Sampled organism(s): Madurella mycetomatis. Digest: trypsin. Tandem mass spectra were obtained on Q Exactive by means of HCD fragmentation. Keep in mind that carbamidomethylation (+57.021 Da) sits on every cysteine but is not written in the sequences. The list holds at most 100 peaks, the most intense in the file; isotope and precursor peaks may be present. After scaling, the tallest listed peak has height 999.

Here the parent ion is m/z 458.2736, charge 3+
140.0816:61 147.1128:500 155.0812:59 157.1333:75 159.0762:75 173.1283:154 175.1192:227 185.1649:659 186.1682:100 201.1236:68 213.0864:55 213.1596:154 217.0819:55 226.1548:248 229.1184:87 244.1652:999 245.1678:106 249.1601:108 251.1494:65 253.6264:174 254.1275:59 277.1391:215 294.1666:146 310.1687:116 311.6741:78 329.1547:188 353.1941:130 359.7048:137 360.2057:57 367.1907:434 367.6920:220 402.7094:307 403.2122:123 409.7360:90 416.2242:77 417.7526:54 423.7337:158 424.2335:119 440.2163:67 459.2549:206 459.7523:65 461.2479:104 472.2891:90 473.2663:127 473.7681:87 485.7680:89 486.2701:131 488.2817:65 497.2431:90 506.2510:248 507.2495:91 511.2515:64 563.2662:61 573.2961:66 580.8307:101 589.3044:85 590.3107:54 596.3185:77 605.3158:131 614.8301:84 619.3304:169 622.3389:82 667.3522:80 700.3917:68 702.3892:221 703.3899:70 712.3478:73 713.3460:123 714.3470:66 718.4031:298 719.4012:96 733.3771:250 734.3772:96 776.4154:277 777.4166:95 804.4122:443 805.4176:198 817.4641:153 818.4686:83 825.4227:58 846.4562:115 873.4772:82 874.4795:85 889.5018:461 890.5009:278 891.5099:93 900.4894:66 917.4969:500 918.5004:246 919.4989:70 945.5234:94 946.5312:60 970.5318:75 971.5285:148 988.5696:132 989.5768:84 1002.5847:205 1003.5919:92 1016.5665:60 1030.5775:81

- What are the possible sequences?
  VLHRPDVQALPK [0.99]

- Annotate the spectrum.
  147.1128 -> y1, 185.1649 -> a2, 186.1682 -> a2 isotope, 213.1596 -> b2, 226.1548 -> y2-H2O, 244.1652 -> y2, 245.1678 -> y2 isotope, 359.7048 -> b6++, 360.2057 -> b6++ isotope, 440.2163 -> int(PDVQ), 473.2663 -> b8++, 473.7681 -> b8++ isotope, 511.2515 -> int(PDVQA), 580.8307 -> y10++, 700.3917 -> b6-H2O, 718.4031 -> b6, 719.4012 -> b6 isotope, 817.4641 -> b7, 818.4686 -> b7 isotope, 945.5234 -> b8, 946.5312 -> b8 isotope, 988.5696 -> a9, 989.5768 -> a9 isotope, 1016.5665 -> b9

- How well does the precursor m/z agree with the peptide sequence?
  The computed m/z is 458.2735; the error is therefore +0.2 ppm.

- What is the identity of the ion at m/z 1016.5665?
  m/z 1016.5665: b9, the first 9 residues (VLHRPDVQA), charge 1+.

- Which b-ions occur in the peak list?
  b2, b6, b7, b8 and b9.